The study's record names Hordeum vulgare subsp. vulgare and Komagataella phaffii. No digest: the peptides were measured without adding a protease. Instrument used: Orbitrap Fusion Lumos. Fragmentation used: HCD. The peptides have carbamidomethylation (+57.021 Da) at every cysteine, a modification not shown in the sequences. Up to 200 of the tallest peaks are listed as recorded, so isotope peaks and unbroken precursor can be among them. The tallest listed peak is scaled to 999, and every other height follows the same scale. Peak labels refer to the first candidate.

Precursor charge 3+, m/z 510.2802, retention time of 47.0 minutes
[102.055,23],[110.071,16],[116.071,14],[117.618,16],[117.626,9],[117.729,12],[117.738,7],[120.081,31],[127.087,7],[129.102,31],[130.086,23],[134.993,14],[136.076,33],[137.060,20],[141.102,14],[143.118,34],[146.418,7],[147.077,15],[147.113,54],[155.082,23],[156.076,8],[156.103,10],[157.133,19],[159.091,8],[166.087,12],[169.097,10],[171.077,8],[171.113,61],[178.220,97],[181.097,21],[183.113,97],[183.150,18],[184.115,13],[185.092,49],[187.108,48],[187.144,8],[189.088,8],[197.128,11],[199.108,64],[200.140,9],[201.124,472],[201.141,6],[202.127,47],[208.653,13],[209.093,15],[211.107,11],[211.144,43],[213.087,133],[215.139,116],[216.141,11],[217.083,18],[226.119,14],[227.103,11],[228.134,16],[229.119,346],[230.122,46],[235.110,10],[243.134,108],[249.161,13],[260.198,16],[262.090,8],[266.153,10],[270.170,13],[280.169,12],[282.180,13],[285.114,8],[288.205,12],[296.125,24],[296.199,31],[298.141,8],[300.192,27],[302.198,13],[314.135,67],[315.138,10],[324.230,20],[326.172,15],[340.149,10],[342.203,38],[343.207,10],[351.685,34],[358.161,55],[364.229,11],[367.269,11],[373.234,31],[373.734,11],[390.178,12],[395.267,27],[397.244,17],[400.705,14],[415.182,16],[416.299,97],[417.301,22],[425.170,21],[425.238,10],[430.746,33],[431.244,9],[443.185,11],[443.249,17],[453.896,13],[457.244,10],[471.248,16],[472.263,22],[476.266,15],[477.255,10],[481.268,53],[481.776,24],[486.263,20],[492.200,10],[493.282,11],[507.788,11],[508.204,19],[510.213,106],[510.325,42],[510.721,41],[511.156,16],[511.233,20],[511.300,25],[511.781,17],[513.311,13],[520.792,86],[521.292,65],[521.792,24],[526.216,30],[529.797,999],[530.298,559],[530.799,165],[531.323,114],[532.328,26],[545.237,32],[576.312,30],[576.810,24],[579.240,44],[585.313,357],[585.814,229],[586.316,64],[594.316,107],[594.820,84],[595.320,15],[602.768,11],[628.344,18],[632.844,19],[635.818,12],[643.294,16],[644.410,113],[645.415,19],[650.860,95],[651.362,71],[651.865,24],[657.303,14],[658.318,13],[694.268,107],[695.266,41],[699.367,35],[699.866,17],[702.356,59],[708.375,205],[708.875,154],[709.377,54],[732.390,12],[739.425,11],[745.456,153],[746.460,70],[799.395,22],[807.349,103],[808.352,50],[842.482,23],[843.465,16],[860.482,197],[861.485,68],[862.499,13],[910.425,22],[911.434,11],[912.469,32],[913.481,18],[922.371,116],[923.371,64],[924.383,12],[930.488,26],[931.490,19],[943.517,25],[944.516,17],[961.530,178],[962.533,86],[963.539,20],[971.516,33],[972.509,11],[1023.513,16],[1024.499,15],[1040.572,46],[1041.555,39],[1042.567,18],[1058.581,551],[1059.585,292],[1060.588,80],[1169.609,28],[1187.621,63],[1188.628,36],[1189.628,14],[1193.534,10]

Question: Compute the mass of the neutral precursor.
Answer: 1527.819 Da, i.e. (m/z − 1.00728) × 3.

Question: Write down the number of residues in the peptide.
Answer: 13 residues.

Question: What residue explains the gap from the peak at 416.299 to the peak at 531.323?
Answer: The residue mass of aspartate (D) is 115.027, which matches the gap of 115.024.

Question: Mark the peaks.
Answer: 147.113 [y(1)], 260.198 [y(2)], 416.299 [y(3)], 208.653 [y(3)++], 531.323 [y(4)], 644.410 [y(5)], 745.456 [y(6)], 373.234 [y(6)++], 860.482 [y(7)], 430.746 [y(7)++], 961.530 [y(8)], 481.268 [y(8)++], 1058.581 [y(9)], 529.797 [y(9)++], 1187.621 [y(10)], 594.316 [y(10)++], 650.860 [y(11)++], 708.375 [y(12)++], 229.119 [b(2)], 342.203 [b(3)], 471.248 [b(4)], 129.102 [y(1)-H2O], 130.086 [y(1)-NH3], 200.140 [y(3)-NH3++], 513.311 [y(4)-H2O], 364.229 [y(6)-H2O++], 842.482 [y(7)-H2O], 843.465 [y(7)-NH3], 943.517 [y(8)-H2O], 472.263 [y(8)-H2O++], 1040.572 [y(9)-H2O], 1041.555 [y(9)-NH3], 520.792 [y(9)-H2O++], 1169.609 [y(10)-H2O], 585.313 [y(10)-H2O++], 699.367 [y(12)-H2O++], 211.107 [b(2)-H2O], 201.124 [a(2)], 443.249 [a(4)], 171.113 [internal-PT-CO], 181.097 [internal-PT-H2O], 187.144 [internal-TI-CO], 189.088 [internal-TD-CO], 197.128 [internal-TI-H2O], 199.108 [internal-PT], 209.093 [internal-EP-H2O], 215.139 [internal-TI], 217.083 [internal-TD], 227.103 [internal-EP], 243.134 [internal-IE], 296.125 [internal-PTD-H2O], 314.135 [internal-PTD], 340.149 [internal-DIE-H2O], 358.161 [internal-DIE], 415.182 [internal-PTDT], 643.294 [internal-PTDTID], 102.055 [imm(E)], 202.127 [a(2) M+1], 216.141 [internal-TI M+1], 230.122 [b(2) M+1], 315.138 [internal-PTD M+1], 343.207 [b(3) M+1], 373.734 [y(6)++ M+1], 417.301 [y(3) M+1], 431.244 [y(7)++ M+1], 521.292 [y(9)-H2O++ M+1], 521.792 [y(9)-H2O++ M+2], 530.298 [y(9)++ M+1], 530.799 [y(9)++ M+2], 532.328 [y(4) M+1], 585.814 [y(10)-H2O++ M+1], 586.316 [y(10)-H2O++ M+2], 594.820 [y(10)++ M+1], 595.320 [y(10)++ M+2], 645.415 [y(5) M+1], 651.362 [y(11)++ M+1], 651.865 [y(11)++ M+2], 699.866 [y(12)-H2O++ M+1], 708.875 [y(12)++ M+1], 709.377 [y(12)++ M+2], 746.460 [y(6) M+1], 861.485 [y(7) M+1], 944.516 [y(8)-H2O M+1], 962.533 [y(8) M+1], 963.539 [y(8) M+2], 1042.567 [y(9)-NH3 M+1], 1059.585 [y(9) M+1], 1060.588 [y(9) M+2], 1188.628 [y(10) M+1], 1189.628 [y(10) M+2]

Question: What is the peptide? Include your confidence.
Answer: IDIEPTDTIDRIK, probability 99%

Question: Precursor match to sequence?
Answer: The m/z calculates to 510.2788, so the error is +2.8 ppm.

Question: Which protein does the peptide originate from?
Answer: Ubiquitin-like domain-containing protein (LOC123410501, A0A8I6YNI8, Hordeum vulgare), residues 91 to 103 (other genes whose proteins hold it: 2).

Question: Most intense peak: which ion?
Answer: The ion y(9)++ accounts for m/z 529.797: the last 9 residues (PTDTIDRIK), charge 2+.